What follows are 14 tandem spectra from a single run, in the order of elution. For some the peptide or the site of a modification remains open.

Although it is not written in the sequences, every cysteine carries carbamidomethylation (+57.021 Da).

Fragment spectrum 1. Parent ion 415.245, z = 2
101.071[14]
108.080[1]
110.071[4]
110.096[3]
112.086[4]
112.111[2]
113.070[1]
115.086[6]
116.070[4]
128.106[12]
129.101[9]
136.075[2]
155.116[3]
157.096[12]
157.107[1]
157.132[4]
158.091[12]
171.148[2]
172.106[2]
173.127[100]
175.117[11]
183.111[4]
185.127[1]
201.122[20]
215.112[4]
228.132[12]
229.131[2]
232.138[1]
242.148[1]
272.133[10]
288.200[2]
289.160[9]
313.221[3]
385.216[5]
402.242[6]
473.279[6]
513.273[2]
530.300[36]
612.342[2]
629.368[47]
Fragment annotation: {"175.117": "y1 +R", "232.138": "y2 +G", "289.160": "y3 +G", "402.242": "y4 +I", "473.279": "y5 +A", "530.300": "y6 +G", "629.368": "y7 +V", "201.122": "b2 +TV", "157.107": "y1-H2O", "158.091": "y1-NH3", "215.112": "y2-NH3", "272.133": "y3-NH3", "385.216": "y4-NH3", "513.273": "y6-NH3", "612.342": "y7-NH3", "183.111": "b2-H2O", "173.127": "a2", "129.101": "int VG-CO", "157.096": "int VG", "157.132": "int AI-CO", "185.127": "int AI", "228.132": "int VGA", "242.148": "int GAI", "112.086": "imm(R-NH3)"}
ID: TVVGAIGGR - 99%
Modifications: none
Explained intensity: 84%
Protein's organism: Streptomyces coelicolor
Neutral mass: 828.475 Da
Order not fixed by the main ion series: T1-V2

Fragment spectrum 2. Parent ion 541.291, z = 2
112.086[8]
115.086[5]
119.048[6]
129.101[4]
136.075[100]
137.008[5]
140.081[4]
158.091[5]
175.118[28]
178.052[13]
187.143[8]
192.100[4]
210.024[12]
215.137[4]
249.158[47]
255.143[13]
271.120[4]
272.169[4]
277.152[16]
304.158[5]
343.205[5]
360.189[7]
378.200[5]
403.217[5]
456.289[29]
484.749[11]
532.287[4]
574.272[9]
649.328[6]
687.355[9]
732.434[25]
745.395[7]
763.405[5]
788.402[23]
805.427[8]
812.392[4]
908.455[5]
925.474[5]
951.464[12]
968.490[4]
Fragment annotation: {"175.118": "y1 +R", "304.158": "y2 +E", "805.427": "y6", "403.217": "y6++", "968.490": "y7 +Y", "484.749": "y7++", "277.152": "b2 +IY", "378.200": "b3 +T", "158.091": "y1-NH3", "574.272": "y4-NH3", "687.355": "y5-NH3", "788.402": "y6-NH3", "951.464": "y7-NH3", "360.189": "b3-H2O", "249.158": "a2", "532.287": "precursor-H2O++", "187.143": "int TL-CO", "215.137": "int TL", "112.086": "imm(R-NH3)", "136.075": "imm(Y)"}
ID: IYTLMRER - 99%
Modifications: none
Explained intensity: 66%
Protein's organism: Streptomyces coelicolor
Neutral mass: 1080.567 Da
Order not fixed by the main ion series: L4-R6

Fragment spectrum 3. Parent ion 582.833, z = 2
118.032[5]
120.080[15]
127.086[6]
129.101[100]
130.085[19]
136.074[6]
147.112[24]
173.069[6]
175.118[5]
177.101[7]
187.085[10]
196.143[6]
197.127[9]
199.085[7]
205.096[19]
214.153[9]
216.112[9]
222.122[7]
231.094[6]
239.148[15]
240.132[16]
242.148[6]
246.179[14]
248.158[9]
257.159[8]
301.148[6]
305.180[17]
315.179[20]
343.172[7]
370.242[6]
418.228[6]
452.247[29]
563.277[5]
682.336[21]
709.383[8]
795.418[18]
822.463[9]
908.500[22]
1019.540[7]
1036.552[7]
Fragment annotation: {"147.112": "y1 +K", "248.158": "y2 +T", "305.180": "y3 +G", "452.247": "y4 +F", "682.336": "y6 +TE", "795.418": "y7 +I", "908.500": "y8 +I", "1036.552": "y9 +Q", "257.159": "b2 +KQ", "370.242": "b3 +I", "129.101": "y1-H2O", "130.085": "y1-NH3", "563.277": "y5-H2O", "1019.540": "y9-NH3", "239.148": "b2-H2O", "240.132": "b2-NH3", "177.101": "int FG-CO", "205.096": "int FG", "214.153": "int QI-CO", "231.094": "int TE", "242.148": "int QI", "120.080": "imm(F)"}
ID: KQIITEFGTK - 99%
Modifications: none
Explained intensity: 72%
Protein's organism: Streptomyces coelicolor
Neutral mass: 1163.651 Da
Order not fixed by the main ion series: T5-E6

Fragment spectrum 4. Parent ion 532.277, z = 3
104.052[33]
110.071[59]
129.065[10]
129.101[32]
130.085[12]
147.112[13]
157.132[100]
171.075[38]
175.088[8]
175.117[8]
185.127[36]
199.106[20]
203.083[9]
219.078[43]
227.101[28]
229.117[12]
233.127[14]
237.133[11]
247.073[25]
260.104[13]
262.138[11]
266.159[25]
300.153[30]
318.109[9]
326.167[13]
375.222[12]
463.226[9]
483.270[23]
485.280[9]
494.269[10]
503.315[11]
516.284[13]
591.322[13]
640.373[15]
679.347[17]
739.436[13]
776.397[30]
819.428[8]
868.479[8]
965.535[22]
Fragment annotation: {"147.112": "y1 +K", "262.138": "y2 +D", "375.222": "y3 +L", "503.315": "y4 +K", "640.373": "y5 +H", "739.436": "y6 +V", "868.479": "y7 +E", "965.535": "y8 +P", "483.270": "y8++", "185.127": "b2 +AL", "300.153": "b3 +D", "129.101": "y1-H2O", "130.085": "y1-NH3", "157.132": "a2", "129.065": "int AG", "175.088": "int MA-CO", "199.106": "int PE-CO", "203.083": "int MA", "219.078": "int DM-CO", "227.101": "int PE", "229.117": "int LD", "237.133": "int VH", "247.073": "int DM", "260.104": "int MAG", "266.159": "int HK", "318.109": "int DMA", "326.167": "int PEV", "463.226": "int PEVH", "494.269": "int EVHK", "591.322": "int PEVHK", "104.052": "imm(M)", "110.071": "imm(H)"}
ID: ALDMAGAPEVHKLDK - 99%
Modifications: none
Explained intensity: 83%
Protein's organism: Streptomyces coelicolor
Neutral mass: 1593.809 Da
Order not fixed by the main ion series: A1-L2, M4-A7

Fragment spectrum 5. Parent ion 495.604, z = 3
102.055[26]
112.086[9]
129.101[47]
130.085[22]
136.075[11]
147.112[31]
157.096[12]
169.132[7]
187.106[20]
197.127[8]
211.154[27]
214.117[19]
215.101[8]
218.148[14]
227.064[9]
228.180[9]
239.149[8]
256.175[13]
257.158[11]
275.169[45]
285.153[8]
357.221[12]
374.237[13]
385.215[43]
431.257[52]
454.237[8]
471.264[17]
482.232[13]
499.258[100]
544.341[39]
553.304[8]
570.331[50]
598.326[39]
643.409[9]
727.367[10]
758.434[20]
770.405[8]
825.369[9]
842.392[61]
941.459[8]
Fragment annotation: {"147.112": "y1 +K", "218.148": "y2 +A", "275.169": "y3 +G", "374.237": "y4 +V", "431.257": "y5 +G", "544.341": "y6 +L", "643.409": "y7 +V", "758.434": "y8 +D", "256.175": "b2 +RV", "385.215": "b3 +E", "499.258": "b4 +N", "598.326": "b5 +V", "727.367": "b6 +E", "842.392": "b7 +D", "941.459": "b8 +V", "129.101": "y1-H2O", "130.085": "y1-NH3", "257.158": "y3-H2O", "239.149": "b2-NH3", "482.232": "b4-NH3", "825.369": "b7-NH3", "228.180": "a2", "357.221": "a3", "471.264": "a4", "570.331": "a5", "157.096": "int GV", "187.106": "int DV-CO", "214.117": "int NV", "215.101": "int DV", "285.153": "int GVGA", "102.055": "imm(E)", "112.086": "imm(R-NH3)"}
ID: RVENVEDVLGVGAK - 99%
Modifications: none
Explained intensity: 90%
Protein's organism: Streptomyces coelicolor
Neutral mass: 1483.790 Da
Order not fixed by the main ion series: R1-V2

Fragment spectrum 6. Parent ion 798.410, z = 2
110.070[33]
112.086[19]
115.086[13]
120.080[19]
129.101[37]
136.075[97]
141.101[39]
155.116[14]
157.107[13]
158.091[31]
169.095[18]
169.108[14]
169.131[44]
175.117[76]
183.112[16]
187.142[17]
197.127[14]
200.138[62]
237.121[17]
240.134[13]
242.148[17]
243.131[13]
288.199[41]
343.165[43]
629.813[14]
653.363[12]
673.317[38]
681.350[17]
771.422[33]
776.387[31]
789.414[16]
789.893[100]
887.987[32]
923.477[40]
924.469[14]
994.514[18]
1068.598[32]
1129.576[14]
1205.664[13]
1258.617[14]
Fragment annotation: {"175.117": "y1 +R", "673.317": "y5", "343.165": "b3 +RGE", "681.350": "b7", "923.477": "b9 +IE", "994.514": "b10 +A", "1258.617": "b12 +YT", "629.813": "b12++", "157.107": "y1-H2O", "158.091": "y1-NH3", "653.363": "a7", "112.086": "imm(R-NH3)", "136.075": "imm(Y)"}
ID: RGEGPALIEAYTYR - 90%
Modifications: none
Explained intensity: 37%
Protein's organism: Streptomyces coelicolor
Neutral mass: 1594.805 Da
Order not fixed by the main ion series: R1-E3, G4-L7, I8-E9, Y11-T12

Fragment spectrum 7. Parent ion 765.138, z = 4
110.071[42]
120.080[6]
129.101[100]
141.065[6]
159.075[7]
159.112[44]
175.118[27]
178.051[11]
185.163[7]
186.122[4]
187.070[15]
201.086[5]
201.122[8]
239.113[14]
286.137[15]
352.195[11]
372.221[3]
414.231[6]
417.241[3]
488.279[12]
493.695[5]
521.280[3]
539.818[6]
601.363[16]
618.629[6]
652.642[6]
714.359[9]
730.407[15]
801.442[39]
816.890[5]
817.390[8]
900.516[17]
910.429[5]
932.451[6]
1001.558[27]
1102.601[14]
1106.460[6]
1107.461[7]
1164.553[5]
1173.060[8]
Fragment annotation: {"175.118": "y1 +R", "417.241": "y3 +IE", "488.279": "y4 +A", "601.363": "y5 +L", "730.407": "y6 +E", "801.442": "y7 +A", "900.516": "y8 +V", "1001.558": "y9 +T", "1102.601": "y10 +T", "1173.060": "y21++", "372.221": "b4", "652.642": "b18+++", "1164.553": "y21-NH3++", "159.112": "a2", "159.075": "int GE-CO", "186.122": "int KG", "187.070": "int GE", "201.086": "int AE", "201.122": "int IS", "239.113": "int HT", "286.137": "int GEV", "414.231": "int VKGE", "110.071": "imm(H)", "120.080": "imm(F)"}
ID: SVKGEVISSTFDRPAEDHTTVAELAIER - 90%
Modifications: none
Explained intensity: 64%
Protein's organism: Streptomyces coelicolor
Neutral mass: 3056.523 Da
Order not fixed by the main ion series: S1-G4, E5-I7, S8-H18, I26-E27

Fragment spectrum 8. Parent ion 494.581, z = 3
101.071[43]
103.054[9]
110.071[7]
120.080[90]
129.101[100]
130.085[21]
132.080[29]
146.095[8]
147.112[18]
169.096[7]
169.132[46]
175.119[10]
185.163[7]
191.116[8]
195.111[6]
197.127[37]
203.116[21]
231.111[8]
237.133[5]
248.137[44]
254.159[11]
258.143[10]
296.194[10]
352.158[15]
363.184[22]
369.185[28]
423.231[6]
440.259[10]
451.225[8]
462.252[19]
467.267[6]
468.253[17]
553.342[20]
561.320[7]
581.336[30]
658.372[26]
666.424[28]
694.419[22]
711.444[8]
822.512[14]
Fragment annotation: {"175.119": "y1 +R", "195.111": "y3++ +VD", "110.071": "imm(H)", "120.080": "imm(F)"}
ID: TPDGHDIPFLVDR - 60%; else another sequence or form - 40%
Neutral mass: 1480.721 Da

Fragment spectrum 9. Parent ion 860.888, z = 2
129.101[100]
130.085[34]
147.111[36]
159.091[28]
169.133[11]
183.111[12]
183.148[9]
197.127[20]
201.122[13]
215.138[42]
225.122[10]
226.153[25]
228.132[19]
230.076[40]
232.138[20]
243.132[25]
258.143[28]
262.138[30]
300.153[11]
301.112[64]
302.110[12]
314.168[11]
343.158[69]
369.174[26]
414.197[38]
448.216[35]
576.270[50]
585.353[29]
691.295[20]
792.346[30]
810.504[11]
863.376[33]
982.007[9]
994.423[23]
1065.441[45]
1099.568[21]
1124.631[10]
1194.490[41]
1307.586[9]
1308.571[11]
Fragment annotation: {"147.111": "y1 +K", "262.138": "y2 +D", "448.216": "y3 +W", "576.270": "y5 +GA", "691.295": "y6 +D", "792.346": "y7 +T", "863.376": "y8 +A", "994.423": "y9 +M", "1065.441": "y10 +A", "1194.490": "y11 +E", "1307.586": "y12 +L", "228.132": "b2 +IN", "343.158": "b3 +D", "414.197": "b4 +A", "129.101": "y1-H2O", "130.085": "y1-NH3", "215.138": "int LE-CO", "225.122": "int LE-H2O", "230.076": "int ND", "243.132": "int LE", "300.153": "int DAL", "301.112": "int NDA", "302.110": "int WD", "314.168": "int ALE", "159.091": "imm(W)"}
ID: INDALEAMATDGAWDK - 99%
Modifications: none
Explained intensity: 77%
Protein's organism: Streptomyces coelicolor
Neutral mass: 1719.761 Da
Order not fixed by the main ion series: I1-N2, G12-A13

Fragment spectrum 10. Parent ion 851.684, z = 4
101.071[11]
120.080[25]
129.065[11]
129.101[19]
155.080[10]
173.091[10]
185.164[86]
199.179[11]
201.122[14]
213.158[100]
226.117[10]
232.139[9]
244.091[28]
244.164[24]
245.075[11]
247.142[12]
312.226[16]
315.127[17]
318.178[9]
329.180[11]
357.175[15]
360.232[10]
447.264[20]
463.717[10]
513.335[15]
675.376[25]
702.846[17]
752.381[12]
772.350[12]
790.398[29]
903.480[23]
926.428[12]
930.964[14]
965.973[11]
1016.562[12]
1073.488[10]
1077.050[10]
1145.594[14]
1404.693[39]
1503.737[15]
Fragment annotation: {"232.139": "y2 +GR", "360.232": "y3 +K", "447.264": "y4 +S", "675.376": "y6 +EV", "790.398": "y7 +D", "903.480": "y8 +I", "1016.562": "y9 +L", "1145.594": "y10 +E", "1404.693": "y13 +GSD", "702.846": "y13++", "1503.737": "y14 +V", "752.381": "y14++", "965.973": "y19++", "213.158": "b2 +VL", "312.226": "b3 +V", "329.180": "y6-H2O++", "185.164": "a2", "101.071": "int AG-CO", "129.065": "int AG", "155.080": "int AT-H2O", "173.091": "int AT", "244.091": "int GAD", "245.075": "int DE", "247.142": "int VF", "315.127": "int AGAD", "318.178": "int VFA", "357.175": "int GADI", "120.080": "imm(F)"}
ID: VLVFATGDRAEAATAAGADIVGSDELIDEVSKGR - 90%
Modifications: none
Explained intensity: 79%
Protein's organism: Streptomyces coelicolor
Neutral mass: 3402.707 Da
Order not fixed by the main ion series: V1-L2, F4-A15, A16-I20, G22-D24, E29-V30, G33-R34

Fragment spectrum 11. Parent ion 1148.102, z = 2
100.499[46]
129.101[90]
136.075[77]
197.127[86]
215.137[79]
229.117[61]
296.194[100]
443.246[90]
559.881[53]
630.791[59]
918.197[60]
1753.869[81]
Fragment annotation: {"1753.869": "y15", "215.137": "b2 +LT", "443.246": "b4 +VE", "129.101": "y1-H2O", "197.127": "b2-H2O", "296.194": "b3-H2O", "229.117": "int VE", "136.075": "imm(Y)"}
ID: LTVEVPFEELKDSLDAAYKK - 60%; else another sequence or form - 40%
Neutral mass: 2294.189 Da

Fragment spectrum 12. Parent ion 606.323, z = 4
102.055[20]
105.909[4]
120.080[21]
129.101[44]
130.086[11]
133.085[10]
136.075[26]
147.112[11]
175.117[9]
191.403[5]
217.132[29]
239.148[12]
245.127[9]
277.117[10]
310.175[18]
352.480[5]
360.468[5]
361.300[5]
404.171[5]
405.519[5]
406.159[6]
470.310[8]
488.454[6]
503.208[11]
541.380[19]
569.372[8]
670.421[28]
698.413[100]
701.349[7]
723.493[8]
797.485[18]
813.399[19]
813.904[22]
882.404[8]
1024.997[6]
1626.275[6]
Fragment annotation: {"147.112": "y1 +K", "310.175": "y2 +Y", "882.404": "y8", "813.399": "y14++", "470.310": "b4", "569.372": "b5 +V", "698.413": "b6 +E", "797.485": "b7 +V", "129.101": "y1-H2O", "130.086": "y1-NH3", "239.148": "b2-NH3", "120.080": "b2-NH3++", "541.380": "a5", "670.421": "a6", "217.132": "int PF-CO", "245.127": "int PF", "277.117": "int FE", "406.159": "int FEE", "503.208": "int PFEE", "102.055": "imm(E)", "136.075": "imm(Y)", "813.904": "y14++ iso1"}
ID: VRLTVEVPFEELKDSLDAAYK - 90%
Modifications: none
Explained intensity: 84%
Protein's organism: Streptomyces coelicolor
Neutral mass: 2421.263 Da
Order not fixed by the main ion series: V1-T4, P8-K13, D14-A19

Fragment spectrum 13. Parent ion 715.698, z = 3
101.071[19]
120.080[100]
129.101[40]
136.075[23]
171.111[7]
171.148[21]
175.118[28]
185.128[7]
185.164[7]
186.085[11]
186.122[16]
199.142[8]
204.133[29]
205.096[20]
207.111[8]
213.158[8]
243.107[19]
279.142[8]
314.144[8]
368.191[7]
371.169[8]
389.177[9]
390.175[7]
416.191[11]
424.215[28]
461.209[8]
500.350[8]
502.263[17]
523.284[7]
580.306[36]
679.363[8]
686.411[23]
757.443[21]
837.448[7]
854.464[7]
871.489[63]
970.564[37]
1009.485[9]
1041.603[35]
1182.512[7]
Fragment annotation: {"204.133": "y2 +GK", "424.215": "y4 +GY", "523.284": "y5 +V", "580.306": "y6 +G", "837.448": "y9 +GTV", "1009.485": "y11 +GD", "129.101": "y1-H2O", "186.122": "y2-H2O", "207.111": "a2", "120.080": "imm(F)", "136.075": "imm(Y)"}
ID: FSFTALVVVGDGDGTVGVGYGK - 90%
Modifications: none
Explained intensity: 41%
Protein's organism: Streptomyces coelicolor
Neutral mass: 2144.072 Da
Order not fixed by the main ion series: F1-D11, G12-D13, G14-V16, G19-Y20, G21-K22

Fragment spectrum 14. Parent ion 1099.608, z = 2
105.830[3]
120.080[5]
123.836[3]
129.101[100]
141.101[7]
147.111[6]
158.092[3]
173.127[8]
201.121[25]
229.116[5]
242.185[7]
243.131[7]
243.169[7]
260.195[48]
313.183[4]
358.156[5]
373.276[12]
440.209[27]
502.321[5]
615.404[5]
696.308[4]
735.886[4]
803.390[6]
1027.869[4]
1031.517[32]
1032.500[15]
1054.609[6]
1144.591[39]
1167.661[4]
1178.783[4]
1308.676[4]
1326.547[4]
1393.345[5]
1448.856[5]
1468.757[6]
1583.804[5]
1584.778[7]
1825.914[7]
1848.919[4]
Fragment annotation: {"260.195": "y2 +KL", "373.276": "y3 +I", "502.321": "y4 +E", "615.404": "y5 +I", "1054.609": "y10", "201.121": "b2 +TV", "803.390": "b7", "1031.517": "b9 +LD", "1144.591": "b10 +L", "1468.757": "b14", "1583.804": "b15 +D", "1825.914": "b17 +IE", "242.185": "y2-H2O", "243.169": "y2-NH3", "173.127": "a2", "229.116": "int LD", "243.131": "int IE", "358.156": "int DIE", "440.209": "int PAGVD"}
ID: TVDSLMRLDLPAGVDIEIKL - 90%
Modifications: none
Explained intensity: 58%
Protein's organism: Streptomyces coelicolor
Neutral mass: 2197.201 Da
Order not fixed by the main ion series: T1-V2, D3-R7, L8-D9, P11-V14, K19-L20

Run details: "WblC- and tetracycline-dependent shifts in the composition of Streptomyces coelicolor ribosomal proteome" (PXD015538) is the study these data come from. Source species: Streptomyces coelicolor A3(2). The study tests whether the antibiotic-responsive transcription factor WblC (WhiB7) changes the protein composition of ribosomes during tetracycline stress in Streptomyces coelicolor. 70S ribosome fractions from untreated wild type, tetracycline-treated wild type and tetracycline-treated ΔwblC cells were compared by label-free quantitative proteomics. Experimental condition: strain: A3(2); material: 70S ribosome fraction; genotype: wild type; treatment: untreated. The proteins were cleaved with trypsin. Instrument: Q Exactive (fragmentation by HCD).